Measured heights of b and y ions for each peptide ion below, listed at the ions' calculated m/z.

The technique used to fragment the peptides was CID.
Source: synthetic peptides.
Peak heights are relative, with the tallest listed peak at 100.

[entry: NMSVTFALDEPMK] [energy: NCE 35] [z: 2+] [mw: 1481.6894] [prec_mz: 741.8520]
Peak: 246.091 / 7 (b2)
Peak: 333.123 / 3 (b3)
Peak: 375.206 / 25 (y3)
Peak: 402.202 / 1 (y7²⁺)
Peak: 432.191 / 4 (b4)
Peak: 504.249 / 12 (y4)
Peak: 526.260 / 4 (y9²⁺)
Peak: 533.239 / 5 (b5)
Peak: 575.794 / 2 (y10²⁺)
Peak: 619.276 / 22 (y5)
Peak: 680.307 / 9 (b6)
Peak: 684.831 / 5 (y12²⁺)
Peak: 732.360 / 100 (y6)
Peak: 751.344 / 3 (b7)
Peak: 803.397 / 26 (y7)
Peak: 864.428 / 8 (b8)
Peak: 950.465 / 20 (y8)
Peak: 979.455 / 15 (b9)
Peak: 1051.513 / 44 (y9)
Peak: 1108.498 / 12 (b10)
Peak: 1150.581 / 11 (y10)
Peak: 1205.551 / 1 (b11)
Peak: 1237.613 / 28 (y11)
Peak: 1336.591 / 5 (b12)
END

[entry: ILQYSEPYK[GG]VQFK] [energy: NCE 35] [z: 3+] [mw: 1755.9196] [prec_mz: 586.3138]
Peak: 227.175 / 9 (b2)
Peak: 294.181 / 1 (y2)
Peak: 355.234 / 5 (b3)
Peak: 382.227 / 1 (y5²⁺)
Peak: 422.240 / 2 (y3)
Peak: 463.758 / 1 (y6²⁺)
Peak: 512.285 / 26 (y7²⁺)
Peak: 518.297 / 2 (b4)
Peak: 521.308 / 6 (y4)
Peak: 576.806 / 1 (y8²⁺)
Peak: 620.322 / 8 (y9²⁺)
Peak: 701.854 / 45 (y10²⁺)
Peak: 734.372 / 3 (b6)
Peak: 763.446 / 2 (y5)
Peak: 765.883 / 100 (y11²⁺)
Peak: 822.425 / 12 (y12²⁺)
Peak: 1023.562 / 4 (y7)
END

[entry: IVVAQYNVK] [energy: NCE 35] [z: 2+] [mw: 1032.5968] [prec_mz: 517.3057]
Peak: 213.160 / 27 (b2)
Peak: 312.228 / 9 (b3)
Peak: 360.224 / 5 (y3)
Peak: 383.265 / 5 (b4)
Peak: 411.229 / 15 (y7²⁺)
Peak: 460.764 / 4 (y8²⁺)
Peak: 511.324 / 2 (b5)
Peak: 523.287 / 4 (y4)
Peak: 651.346 / 14 (y5)
Peak: 674.387 / 3 (b6)
Peak: 722.383 / 30 (y6)
Peak: 788.430 / 2 (b7)
Peak: 821.452 / 100 (y7)
Peak: 887.499 / 4 (b8)
Peak: 920.520 / 2 (y8)
END

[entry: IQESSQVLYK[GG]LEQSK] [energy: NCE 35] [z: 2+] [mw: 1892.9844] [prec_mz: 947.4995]
Peak: 362.203 / 9 (y3)
Peak: 371.193 / 8 (b3)
Peak: 458.225 / 4 (b4)
Peak: 491.246 / 22 (y4)
Peak: 545.257 / 3 (b5)
Peak: 604.330 / 47 (y5)
Peak: 611.346 / 1 (y9²⁺)
Peak: 645.838 / 1 (b10²⁺)
Peak: 673.315 / 6 (b6)
Peak: 675.375 / 1 (y10²⁺)
Peak: 702.380 / 2 (b11²⁺)
Peak: 718.891 / 2 (y11²⁺)
Peak: 762.407 / 7 (y12²⁺)
Peak: 772.384 / 21 (b7)
Peak: 826.928 / 33 (y13²⁺)
Peak: 830.931 / 2 (b13²⁺)
Peak: 846.468 / 73 (y6)
Peak: 874.447 / 4 (b14²⁺)
Peak: 885.468 / 18 (b8)
Peak: 890.957 / 56 (y14²⁺)
Peak: 1009.531 / 90 (y7)
Peak: 1048.531 / 20 (b9)
Peak: 1122.615 / 100 (y8)
Peak: 1221.684 / 42 (y9)
Peak: 1290.669 / 23 (b10)
Peak: 1349.742 / 18 (y10)
Peak: 1403.753 / 18 (b11)
Peak: 1436.774 / 17 (y11)
Peak: 1523.806 / 22 (y12)
Peak: 1532.796 / 14 (b12)
Peak: 1652.849 / 22 (y13)
Peak: 1660.854 / 9 (b13)
Peak: 1747.886 / 3 (b14)
END

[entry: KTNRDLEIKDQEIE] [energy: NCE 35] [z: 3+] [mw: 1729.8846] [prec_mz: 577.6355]
Peak: 261.145 / 6 (y2)
Peak: 308.164 / 4 (b5²⁺)
Peak: 364.706 / 2 (b6²⁺)
Peak: 390.187 / 3 (y3)
Peak: 429.227 / 5 (b7²⁺)
Peak: 485.769 / 24 (b8²⁺)
Peak: 500.294 / 1 (b4)
Peak: 502.251 / 2 (y8²⁺)
Peak: 518.246 / 3 (y4)
Peak: 549.817 / 5 (b9²⁺)
Peak: 558.793 / 3 (y9²⁺)
Peak: 607.330 / 9 (b10²⁺)
Peak: 615.321 / 5 (b5)
Peak: 616.306 / 2 (y10²⁺)
Peak: 671.360 / 9 (b11²⁺)
Peak: 728.405 / 64 (b6)
Peak: 735.881 / 56 (b12²⁺)
Peak: 751.378 / 6 (y12²⁺)
Peak: 761.368 / 4 (y6)
Peak: 792.423 / 100 (b13²⁺)
Peak: 801.902 / 53 (y13²⁺)
Peak: 857.448 / 3 (b7)
Peak: 874.452 / 4 (y7)
Peak: 970.532 / 6 (b8)
Peak: 1116.578 / 1 (y9)
END

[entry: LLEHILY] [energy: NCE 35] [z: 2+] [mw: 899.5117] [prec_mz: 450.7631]
Peak: 182.081 / 45 (y1)
Peak: 227.175 / 13 (b2)
Peak: 247.142 / 1 (b4²⁺)
Peak: 295.165 / 6 (y2)
Peak: 337.679 / 3 (y5²⁺)
Peak: 360.226 / 8 (b6²⁺)
Peak: 394.221 / 4 (y6²⁺)
Peak: 493.277 / 4 (b4)
Peak: 545.308 / 2 (y4)
Peak: 606.361 / 16 (b5)
Peak: 674.351 / 34 (y5)
Peak: 719.445 / 100 (b6)
Peak: 787.435 / 3 (y6)
END

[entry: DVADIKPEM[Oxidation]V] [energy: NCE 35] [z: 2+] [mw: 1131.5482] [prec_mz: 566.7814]
Peak: 215.103 / 14 (b2)
Peak: 265.122 / 2 (y2)
Peak: 286.140 / 8 (b3)
Peak: 366.702 / 1 (y6²⁺)
Peak: 394.164 / 1 (y3)
Peak: 401.167 / 11 (b4)
Peak: 424.215 / 2 (y7²⁺)
Peak: 434.724 / 2 (b8²⁺)
Peak: 459.734 / 13 (y8²⁺)
Peak: 491.217 / 22 (y4)
Peak: 508.242 / 100 (b9²⁺)
Peak: 514.251 / 34 (b5)
Peak: 619.312 / 32 (y5)
Peak: 642.346 / 5 (b6)
Peak: 732.396 / 14 (y6)
Peak: 847.423 / 19 (y7)
Peak: 868.441 / 3 (b8)
Peak: 918.460 / 34 (y8)
Peak: 1015.477 / 5 (b9)
END

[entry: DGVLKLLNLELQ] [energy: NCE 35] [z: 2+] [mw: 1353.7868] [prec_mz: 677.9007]
Peak: 260.160 / 26 (y2)
Peak: 272.124 / 8 (b3)
Peak: 385.208 / 7 (b4)
Peak: 389.203 / 18 (y3)
Peak: 483.803 / 4 (b9²⁺)
Peak: 485.800 / 2 (y8²⁺)
Peak: 502.287 / 39 (y4)
Peak: 513.303 / 7 (b5)
Peak: 542.342 / 15 (y9²⁺)
Peak: 548.324 / 16 (b10²⁺)
Peak: 591.876 / 5 (y10²⁺)
Peak: 604.866 / 12 (b11²⁺)
Peak: 616.330 / 85 (y5)
Peak: 620.387 / 4 (y11²⁺)
Peak: 626.387 / 15 (b6)
Peak: 729.414 / 12 (y6)
Peak: 739.471 / 100 (b7)
Peak: 842.498 / 14 (y7)
Peak: 853.514 / 44 (b8)
Peak: 966.598 / 54 (b9)
Peak: 970.593 / 13 (y8)
Peak: 1083.677 / 15 (y9)
Peak: 1095.641 / 61 (b10)
Peak: 1208.725 / 68 (b11)
END

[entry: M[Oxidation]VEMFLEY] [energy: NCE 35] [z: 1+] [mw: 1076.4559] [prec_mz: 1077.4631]
Peak: 376.154 / 3 (b3)
Peak: 507.194 / 8 (b4)
Peak: 571.276 / 1 (y4)
Peak: 654.263 / 16 (b5)
Peak: 702.317 / 4 (y5)
Peak: 767.347 / 35 (b6)
Peak: 831.359 / 3 (y6)
Peak: 896.389 / 100 (b7)
END

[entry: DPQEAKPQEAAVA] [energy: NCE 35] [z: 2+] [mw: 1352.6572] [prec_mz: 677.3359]
Peak: 470.188 / 3 (b4)
Peak: 541.225 / 12 (b5)
Peak: 547.759 / 6 (b10²⁺)
Peak: 571.296 / 1 (y11²⁺)
Peak: 583.278 / 68 (b11²⁺)
Peak: 619.822 / 4 (y12²⁺)
Peak: 632.812 / 100 (b12²⁺)
Peak: 669.320 / 5 (b6)
Peak: 813.446 / 2 (y8)
Peak: 884.484 / 2 (y9)
Peak: 1013.526 / 1 (y10)
Peak: 1023.474 / 1 (b9)
Peak: 1094.511 / 3 (b10)
Peak: 1165.548 / 10 (b11)
END

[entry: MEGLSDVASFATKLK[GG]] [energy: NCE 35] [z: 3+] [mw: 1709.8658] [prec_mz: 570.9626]
Peak: 187.624 / 4 (y2²⁺)
Peak: 261.156 / 53 (y1)
Peak: 302.195 / 2 (y4²⁺)
Peak: 318.112 / 5 (b3)
Peak: 337.713 / 7 (y5²⁺)
Peak: 374.240 / 28 (y2)
Peak: 411.248 / 12 (y6²⁺)
Peak: 431.196 / 9 (b4)
Peak: 454.764 / 18 (y7²⁺)
Peak: 490.282 / 6 (y8²⁺)
Peak: 502.335 / 32 (y3)
Peak: 518.228 / 3 (b5)
Peak: 539.816 / 4 (y9²⁺)
Peak: 597.330 / 3 (y10²⁺)
Peak: 603.382 / 92 (y4)
Peak: 633.255 / 10 (b6)
Peak: 640.846 / 12 (y11²⁺)
Peak: 669.324 / 12 (b13²⁺)
Peak: 674.420 / 84 (y5)
Peak: 697.388 / 4 (y12²⁺)
Peak: 725.866 / 100 (b14²⁺)
Peak: 732.323 / 21 (b7)
Peak: 790.420 / 25 (y14²⁺)
Peak: 803.360 / 27 (b8)
Peak: 821.488 / 19 (y6)
Peak: 890.392 / 20 (b9)
Peak: 908.520 / 11 (y7)
Peak: 979.557 / 2 (y8)
Peak: 1037.461 / 9 (b10)
Peak: 1078.625 / 1 (y9)
Peak: 1108.498 / 3 (b11)
Peak: 1209.546 / 3 (b12)
Peak: 1337.641 / 1 (b13)
END

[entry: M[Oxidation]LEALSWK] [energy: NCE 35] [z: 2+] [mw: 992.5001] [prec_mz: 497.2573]
Peak: 147.113 / 2 (y1)
Peak: 261.127 / 31 (b2)
Peak: 333.192 / 10 (y2)
Peak: 390.169 / 26 (b3)
Peak: 420.224 / 40 (y3)
Peak: 461.206 / 15 (b4)
Peak: 533.308 / 19 (y4)
Peak: 574.291 / 11 (b5)
Peak: 604.345 / 47 (y5)
Peak: 661.323 / 4 (b6)
Peak: 733.388 / 100 (y6)
Peak: 846.472 / 10 (y7)
Peak: 847.402 / 5 (b7)
END